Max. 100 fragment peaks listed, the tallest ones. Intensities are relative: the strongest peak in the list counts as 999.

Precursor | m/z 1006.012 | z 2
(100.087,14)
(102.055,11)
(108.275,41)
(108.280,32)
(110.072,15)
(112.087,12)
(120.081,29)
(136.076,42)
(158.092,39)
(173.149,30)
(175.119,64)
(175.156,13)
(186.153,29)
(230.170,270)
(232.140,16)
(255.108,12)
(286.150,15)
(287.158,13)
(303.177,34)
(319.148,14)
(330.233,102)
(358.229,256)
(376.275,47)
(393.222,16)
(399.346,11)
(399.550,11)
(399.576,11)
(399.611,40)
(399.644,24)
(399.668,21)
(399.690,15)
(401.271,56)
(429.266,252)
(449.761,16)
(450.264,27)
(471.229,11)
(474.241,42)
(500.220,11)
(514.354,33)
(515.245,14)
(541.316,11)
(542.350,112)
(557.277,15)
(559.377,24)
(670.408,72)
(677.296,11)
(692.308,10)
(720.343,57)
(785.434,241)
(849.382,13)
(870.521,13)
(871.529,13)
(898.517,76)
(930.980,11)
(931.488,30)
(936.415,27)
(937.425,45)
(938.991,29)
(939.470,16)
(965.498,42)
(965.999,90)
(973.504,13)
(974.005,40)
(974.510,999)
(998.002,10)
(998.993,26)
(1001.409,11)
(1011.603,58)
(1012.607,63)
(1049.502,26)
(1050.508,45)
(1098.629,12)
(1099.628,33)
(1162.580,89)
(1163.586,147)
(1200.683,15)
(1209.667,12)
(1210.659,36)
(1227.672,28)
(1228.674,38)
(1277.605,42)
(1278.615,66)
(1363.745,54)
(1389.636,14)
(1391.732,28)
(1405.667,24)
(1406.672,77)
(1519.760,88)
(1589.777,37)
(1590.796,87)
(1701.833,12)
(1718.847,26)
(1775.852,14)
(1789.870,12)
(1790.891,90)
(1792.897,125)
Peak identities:
| m/z | ion |
|---|---|
| 102.055 | imm. E |
| 112.087 | imm. R-NH3 |
| 136.076 | imm. Y |
| 158.092 | y(1)-NH3 |
| 175.119 | y(1) |
| 230.170 | whole tag |
| 232.140 | y(2) |
| 286.150 | y(3)-NH3 |
| 303.177 | y(3) |
| 330.233 | a(1) |
| 358.229 | b(1) |
| 401.271 | a(2) |
| 429.266 | b(2) |
| 474.241 | y(5) |
| 514.354 | a(3) |
| 542.350 | b(3) |
| 557.277 | y(6)-CH4SO |
| 670.408 | b(4) |
| 720.343 | y(7)-CH4SO |
| 785.434 | b(5) |
| 849.382 | y(8)-CH4SO |
| 870.521 | a(6) |
| 871.529 | a(6) isotope |
| 898.517 | b(6) |
| 936.415 | y(9)-CH4SO |
| 974.005 | precursor-CH4SO++ |
| 1011.603 | b(7) |
| 1012.607 | b(7) isotope |
| 1049.502 | y(10)-CH4SO |
| 1098.629 | b(8) |
| 1162.580 | y(11)-CH4SO |
| 1209.667 | b(9)-H2O |
| 1210.659 | b(9)-NH3 |
| 1227.672 | b(9) |
| 1228.674 | b(9) isotope |
| 1277.605 | y(12)-CH4SO |
| 1278.615 | y(12)-CH4SO isotope |
| 1405.667 | y(13)-CH4SO |
| 1519.760 | b(11)-H2O |
Likeliest peptide: [+229.1629]-QALQDLLSEYM[+15.9949]GNAGR
Probability: 99%
Calculated mass: 2010.0043 Da | Cleavages seen: 13 of 15 | Protein match: Catenin alpha-1 (Ctnna1, Q5U302) | Species: Rattus norvegicus | Neutral mass: 2010.009 Da | Order not shown by the fragments: Y10-M11, G12-N13

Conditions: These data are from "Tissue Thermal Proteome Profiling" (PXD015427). Source species: Rattus norvegicus. Digested with trypsin. Fragmentation by HCD; spectra measured on Q Exactive.